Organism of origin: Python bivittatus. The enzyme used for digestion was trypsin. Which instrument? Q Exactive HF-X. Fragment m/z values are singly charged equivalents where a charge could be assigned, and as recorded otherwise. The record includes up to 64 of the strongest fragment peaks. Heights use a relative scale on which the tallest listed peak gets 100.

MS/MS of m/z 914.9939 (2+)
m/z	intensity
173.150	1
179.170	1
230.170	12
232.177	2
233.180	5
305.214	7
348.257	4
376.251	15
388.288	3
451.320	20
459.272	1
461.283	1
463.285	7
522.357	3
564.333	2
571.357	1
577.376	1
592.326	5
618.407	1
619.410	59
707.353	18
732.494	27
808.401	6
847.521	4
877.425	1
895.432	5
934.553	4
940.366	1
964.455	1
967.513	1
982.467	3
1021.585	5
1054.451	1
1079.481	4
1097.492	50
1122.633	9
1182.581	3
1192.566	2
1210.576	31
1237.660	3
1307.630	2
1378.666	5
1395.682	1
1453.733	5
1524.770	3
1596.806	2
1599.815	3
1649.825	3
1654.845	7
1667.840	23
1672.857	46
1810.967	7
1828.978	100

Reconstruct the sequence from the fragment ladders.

A neutral mass of 1827.973 Da follows from the precursor at m/z 914.9939 with charge 2+.

Series: y; read from: C-terminus; start: water plus a proton (19.018):
y1 451.320: +432.302 = K(+304.21)
y2 522.357: +71.037 = A
y3 619.410: +97.053 = P
y4 732.494: +113.084 = L/I
y5 847.521: +115.027 = D
y6 934.553: +87.032 = S
y7 1021.585: +87.032 = S
y8 1122.633: +101.048 = T
y9 1237.660: +115.027 = D
y11 1453.733: +216.073 = a gap, perhaps D + T, or E + S
From the end of the y ladder to the whole peptide (MH+): 375.25 = A with the terminal +304.21

From a start of one proton (1.007), the b ions read from the N-terminal end:
b1 376.251: +375.244 = A with the terminal +304.21
b2 463.285: +87.034 = S
b3 592.326: +129.041 = E
b4 707.353: +115.027 = D
b5 808.401: +101.048 = T
b6 895.432: +87.031 = S
b7 982.467: +87.035 = S
b8 1097.492: +115.025 = D
b9 1210.576: +113.084 = L/I
b10 1307.630: +97.054 = P
b11 1378.666: +71.036 = A
The whole peptide (MH+ - H2O) lies 432.30 above the last b ion, matching K(+304.21)

The peptide [+304.2071]-ASEDTSSDLPAK[+304.2071] is the match, with a theoretical mass of 1827.971 Da. The ladders do not distinguish L from I.

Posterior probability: 0.99
Peaks accounted for: tag ion (305.214); a1 (348.257); b1 (376.251); y1 (451.320); b2 (463.285); y2 (522.357); a3 (564.333); b3 (592.326); y3 (619.410); b4 (707.353); y4 (732.494); b5 (808.401); y5 (847.521); b6-H2O (877.425); b6 (895.432); y6 (934.553); b7-H2O (964.455); b7 (982.467); y7 (1021.585); b8-H2O (1079.481); b8 (1097.492); y8 (1122.633); a9 (1182.581); b9-H2O (1192.566); b9 (1210.576); y9 (1237.660); b10 (1307.630); b11 (1378.666); y11 (1453.733); parent (1828.978)